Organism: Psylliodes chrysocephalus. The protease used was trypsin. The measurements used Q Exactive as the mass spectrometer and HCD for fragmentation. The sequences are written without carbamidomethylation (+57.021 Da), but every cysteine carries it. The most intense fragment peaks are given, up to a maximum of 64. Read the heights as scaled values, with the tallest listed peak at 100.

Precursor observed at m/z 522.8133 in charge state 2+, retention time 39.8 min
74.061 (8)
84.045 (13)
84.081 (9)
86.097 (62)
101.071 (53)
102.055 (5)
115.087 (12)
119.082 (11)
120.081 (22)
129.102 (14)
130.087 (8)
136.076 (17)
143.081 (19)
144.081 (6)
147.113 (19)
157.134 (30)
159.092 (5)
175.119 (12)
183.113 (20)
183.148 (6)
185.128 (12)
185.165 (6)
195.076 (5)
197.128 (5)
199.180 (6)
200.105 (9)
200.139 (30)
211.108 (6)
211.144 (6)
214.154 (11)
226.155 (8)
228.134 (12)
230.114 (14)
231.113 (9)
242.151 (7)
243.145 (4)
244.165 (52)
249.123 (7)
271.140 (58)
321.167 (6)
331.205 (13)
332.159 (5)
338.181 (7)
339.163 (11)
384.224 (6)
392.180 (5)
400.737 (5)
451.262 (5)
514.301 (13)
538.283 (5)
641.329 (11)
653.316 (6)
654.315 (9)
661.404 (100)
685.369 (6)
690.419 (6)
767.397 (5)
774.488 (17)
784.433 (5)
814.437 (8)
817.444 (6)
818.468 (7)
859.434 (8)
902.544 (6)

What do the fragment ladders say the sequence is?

With a charge of 2+, the precursor at m/z 522.8133 amounts to 1043.612 Da as a neutral molecule.

The y-ion series, read from the C-terminus, with a start of 19.018 (water plus a proton):
y1 175.119: +156.101 = R
y2 338.181: +163.062 = Y
y3 451.262: +113.081 = L/I
y5 661.404: +210.142 = a gap that may be L/I + P (this step gives no order)
y6 774.488: +113.084 = L/I
y7 902.544: +128.056 = Q
Delta (MH+ - last y): 142.08 = a gap consistent with A + A

Reading the b ions from the N-terminus, with a proton (1.007) as the start:
b2 143.081: +142.074 = a gap consistent with A + A
b3 271.140: +128.059 = Q
b4 384.224: +113.084 = L/I

So far the sequence reads [142.074]QL[210.142]LYR, with masses in place of the unread parts. Read L as L or I.

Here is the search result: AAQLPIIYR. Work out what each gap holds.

AA accounts for the 142.074 gap (calc. 142.074).
PI accounts for the 210.142 gap (calc. 210.137).
The peptide's calculated mass is 1043.613 Da.

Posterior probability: 0.99
Peak identities:
- y1, 175.119
- y2, 338.181
- y3, 451.262
- y5, 661.404
- y5++, 331.205
- y6, 774.488
- y7, 902.544
- b2, 143.081
- b3, 271.140
- b4, 384.224
- b7-NH3, 690.419
- a2, 115.087
- a3, 243.145
- precursor-NH3++, 514.301
- immonium Q-NH3, 84.045
- immonium L/I, 86.097
- immonium Q, 101.071
- immonium Y, 136.076